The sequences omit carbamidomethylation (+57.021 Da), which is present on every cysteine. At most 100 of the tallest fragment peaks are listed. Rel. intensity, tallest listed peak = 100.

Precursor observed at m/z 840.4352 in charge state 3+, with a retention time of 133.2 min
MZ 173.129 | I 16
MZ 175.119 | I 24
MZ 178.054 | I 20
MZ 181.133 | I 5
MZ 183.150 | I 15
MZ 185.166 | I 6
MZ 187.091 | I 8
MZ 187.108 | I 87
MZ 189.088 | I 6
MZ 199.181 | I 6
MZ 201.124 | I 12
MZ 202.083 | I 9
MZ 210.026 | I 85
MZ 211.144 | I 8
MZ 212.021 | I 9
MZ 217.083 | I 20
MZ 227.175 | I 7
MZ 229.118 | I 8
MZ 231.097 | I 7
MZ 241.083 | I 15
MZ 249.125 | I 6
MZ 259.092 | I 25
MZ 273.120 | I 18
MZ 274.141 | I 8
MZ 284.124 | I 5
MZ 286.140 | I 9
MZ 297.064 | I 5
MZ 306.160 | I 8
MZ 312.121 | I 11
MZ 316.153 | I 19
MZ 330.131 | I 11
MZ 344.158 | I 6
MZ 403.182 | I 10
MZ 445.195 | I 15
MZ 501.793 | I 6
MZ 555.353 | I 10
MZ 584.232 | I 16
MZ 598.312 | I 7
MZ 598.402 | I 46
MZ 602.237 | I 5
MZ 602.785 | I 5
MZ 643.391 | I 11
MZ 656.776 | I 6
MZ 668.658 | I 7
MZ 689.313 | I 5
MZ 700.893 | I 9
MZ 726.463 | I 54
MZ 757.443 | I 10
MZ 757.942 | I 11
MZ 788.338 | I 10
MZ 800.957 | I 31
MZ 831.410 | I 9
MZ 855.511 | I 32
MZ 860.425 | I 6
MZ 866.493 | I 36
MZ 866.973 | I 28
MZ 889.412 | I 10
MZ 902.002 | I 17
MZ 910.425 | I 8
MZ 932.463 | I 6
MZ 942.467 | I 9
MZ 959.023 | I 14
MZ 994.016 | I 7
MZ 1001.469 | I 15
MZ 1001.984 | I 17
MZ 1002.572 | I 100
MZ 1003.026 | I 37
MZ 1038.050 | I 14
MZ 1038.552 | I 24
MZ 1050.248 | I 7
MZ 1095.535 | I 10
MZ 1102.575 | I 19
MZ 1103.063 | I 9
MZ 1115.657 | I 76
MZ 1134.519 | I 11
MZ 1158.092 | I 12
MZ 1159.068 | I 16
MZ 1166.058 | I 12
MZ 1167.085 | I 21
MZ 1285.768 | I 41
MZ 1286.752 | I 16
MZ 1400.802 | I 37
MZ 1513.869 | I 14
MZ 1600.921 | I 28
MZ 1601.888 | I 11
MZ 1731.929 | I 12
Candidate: SVEEASNAMSLDGIIFEGAPVKVR 99%
Modified residues: none
Formula: C109H179N29O37S
Error: +4.0 ppm
Explained intensity: 66%
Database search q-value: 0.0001
Precursor neutral mass: 2518.284 Da
Order not shown by the fragments: S1-V2, A5-S6, G13-I14, G18-A19, P20-V23
Fragment assignments: {"y1": 175.119, "y5": 598.402, "y7": 726.463, "y8": 855.511, "y9": 1002.572, "y9^2+": 501.793, "y10": 1115.657, "y12": 1285.768, "y12^2+": 643.391, "y13": 1400.802, "y13^2+": 700.893, "y14": 1513.869, "y14^2+": 757.443, "y15": 1600.921, "y15^2+": 800.957, "y16": 1731.929, "y16^2+": 866.493, "y17^2+": 902.002, "y18^2+": 959.023, "y20^2+": 1038.050, "y21^2+": 1102.575, "y22^2+": 1167.085, "b2": 187.108, "b3": 316.153, "b4": 445.195, "b8": 788.338, "y19-NH3^2+": 994.016, "y22-H2O^2+": 1158.092, "SL-CO internal": 173.129, "II-CO internal": 199.181, "SL internal": 201.124, "SN internal": 202.083, "II internal": 227.175, "VE internal": 229.118, "EE-CO internal": 231.097, "EE-H2O internal": 241.083, "EE internal": 259.092, "ASN internal": 273.120, "LDG internal": 286.140, "EEA-H2O internal": 312.121, "EEA internal": 330.131, "ASNA internal": 344.158, "y14^2+ iso1": 757.942, "y20^2+ iso1": 1038.552}

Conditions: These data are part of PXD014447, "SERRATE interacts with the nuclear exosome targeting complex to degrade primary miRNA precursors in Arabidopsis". Source organism: Arabidopsis thaliana. Co-immunoprecipitation with tagged NEXT complex subunits (ZCCHC8A, ZCCHC8B, RBM7) and SERRATE from Arabidopsis flowers was used to identify interaction partners, compared with control IPs in wild-type Col-0. The study tests whether SERRATE recruits the nuclear exosome targeting complex to degrade primary miRNA precursors. Enzyme: trypsin. Tandem mass spectra were obtained on Q Exactive.